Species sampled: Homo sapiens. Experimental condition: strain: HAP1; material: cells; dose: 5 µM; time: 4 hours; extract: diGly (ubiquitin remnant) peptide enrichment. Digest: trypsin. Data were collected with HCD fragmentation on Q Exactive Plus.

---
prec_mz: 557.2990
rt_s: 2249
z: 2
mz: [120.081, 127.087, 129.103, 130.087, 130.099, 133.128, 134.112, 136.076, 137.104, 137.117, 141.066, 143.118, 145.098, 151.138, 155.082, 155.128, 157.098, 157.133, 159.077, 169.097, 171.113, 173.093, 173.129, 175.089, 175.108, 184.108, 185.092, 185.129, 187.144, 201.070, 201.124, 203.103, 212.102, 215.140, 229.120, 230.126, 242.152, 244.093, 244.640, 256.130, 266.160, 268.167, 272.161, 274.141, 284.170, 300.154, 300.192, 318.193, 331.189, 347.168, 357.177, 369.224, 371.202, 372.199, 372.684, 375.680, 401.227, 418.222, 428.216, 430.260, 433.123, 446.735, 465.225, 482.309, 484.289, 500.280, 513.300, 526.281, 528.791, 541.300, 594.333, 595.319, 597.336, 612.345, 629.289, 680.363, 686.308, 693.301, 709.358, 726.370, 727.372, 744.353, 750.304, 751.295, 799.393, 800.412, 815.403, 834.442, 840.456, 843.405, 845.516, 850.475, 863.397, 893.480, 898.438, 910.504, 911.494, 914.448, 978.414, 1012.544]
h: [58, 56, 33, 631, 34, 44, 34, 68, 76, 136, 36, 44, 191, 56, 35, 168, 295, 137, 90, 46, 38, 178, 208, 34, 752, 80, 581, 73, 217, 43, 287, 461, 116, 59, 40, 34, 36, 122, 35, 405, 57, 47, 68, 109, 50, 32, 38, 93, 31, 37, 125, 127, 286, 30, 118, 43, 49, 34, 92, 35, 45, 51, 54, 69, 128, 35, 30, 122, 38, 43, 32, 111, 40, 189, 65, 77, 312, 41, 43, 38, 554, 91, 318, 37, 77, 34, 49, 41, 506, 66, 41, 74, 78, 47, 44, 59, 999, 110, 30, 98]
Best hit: TTALDQLSEK(+8)
Confidence in the match: confident, 99%
PTMs: a heavy SILAC label on K10
Molecular formula: C40[13C]6H80N10[15N]2O19
Calculated mass: 1112.5805 Da
Mass error: +2.7 ppm
Explained intensity: 59%
Backbone bonds with an ion: 9 of 9
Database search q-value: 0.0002
From protein: Centromere protein F (CENPF, P49454)
Taxon: Homo sapiens
Neutral mass: 1112.583 Da
Order not shown by the fragments: none
Peak identities: 137.117 y1-H2O, 145.098 internal TA-CO, 155.082 internal TA-H2O, 155.128 y1, 157.133 internal AL-CO, 173.093 internal TA, 173.129 internal LS-CO, 175.108 a2, 185.092 b2-H2O, 185.129 internal AL, 201.124 internal LS, 203.103 b2, 229.120 internal LD, 242.152 internal QL, 244.093 internal DQ, 256.130 b3-H2O, 266.160 y2-H2O, 274.141 b3, 284.170 y2, 300.154 internal ALD, 357.177 internal LDQ, 371.202 y3, 428.216 internal ALDQ, 484.289 y4, 594.333 y5-H2O, 595.319 y5-NH3, 612.345 y5, 709.358 y6-H2O, 726.370 b7-NH3, 727.372 y6, 840.456 y7, 893.480 y8-H2O, 911.494 y8, 1012.544 y9